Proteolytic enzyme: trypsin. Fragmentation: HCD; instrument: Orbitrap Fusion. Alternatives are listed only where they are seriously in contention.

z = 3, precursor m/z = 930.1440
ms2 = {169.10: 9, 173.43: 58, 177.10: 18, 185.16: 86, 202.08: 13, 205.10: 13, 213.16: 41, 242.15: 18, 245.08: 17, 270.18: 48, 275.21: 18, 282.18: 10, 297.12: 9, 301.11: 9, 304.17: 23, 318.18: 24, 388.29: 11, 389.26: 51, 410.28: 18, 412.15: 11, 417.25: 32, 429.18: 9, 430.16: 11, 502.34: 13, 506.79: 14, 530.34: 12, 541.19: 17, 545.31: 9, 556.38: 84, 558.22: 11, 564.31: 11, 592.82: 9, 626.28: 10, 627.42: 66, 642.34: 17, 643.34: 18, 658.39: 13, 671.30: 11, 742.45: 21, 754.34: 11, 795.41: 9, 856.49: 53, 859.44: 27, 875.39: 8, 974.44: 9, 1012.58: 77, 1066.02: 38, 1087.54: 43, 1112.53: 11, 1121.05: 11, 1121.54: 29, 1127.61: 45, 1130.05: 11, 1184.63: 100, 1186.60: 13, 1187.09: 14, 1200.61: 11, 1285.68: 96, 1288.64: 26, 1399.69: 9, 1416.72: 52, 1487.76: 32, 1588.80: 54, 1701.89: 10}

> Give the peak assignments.
y2 at 275.21, y3 at 388.29, y5 at 556.38, y6 at 627.42, y7 at 742.45, y8 at 856.49, y10 at 1012.58, y10^2+ at 506.79, y11 at 1127.61, y11^2+ at 564.31, y12 at 1184.63, y12^2+ at 592.82, y13 at 1285.68, y13^2+ at 643.34, y14 at 1416.72, y15 at 1487.76, y16 at 1588.80, y17 at 1701.89, y21^2+ at 1066.02, y22^2+ at 1130.05, y23^2+ at 1186.60, y25^2+ at 1288.64, b2 at 213.16, b3 at 270.18, b4 at 417.25, b5 at 530.34, b6 at 658.39, b10 at 1087.54, y14-NH3 at 1399.69, y22-H2O^2+ at 1121.05, y22-NH3^2+ at 1121.54, a2 at 185.16, a4 at 389.26, a5 at 502.34, int AP at 169.10, int GF-CO at 177.10, int GF at 205.10, int LQ at 242.15, int DE at 245.08, int PAL at 282.18, int GQD at 301.11, int VGF at 304.17, int GFL at 318.18, int PALK at 410.28, int QGQD at 429.18, int GQDE at 430.16

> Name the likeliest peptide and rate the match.
IVGFLQGQDEITAMTGDGVNDAPALKK
Probability correct: 0.99
Could also be: none found

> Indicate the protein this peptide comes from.
Calcium-transporting ATPase (atp2a1l, A0A1S3NFL1, Salmo salar), residues 685 to 711.

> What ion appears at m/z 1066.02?
The peak at m/z 1066.02 is assigned to y21^2+, which represents the last 21 residues (GQDEITAMTGDGVNDAPALKK), charge 2+.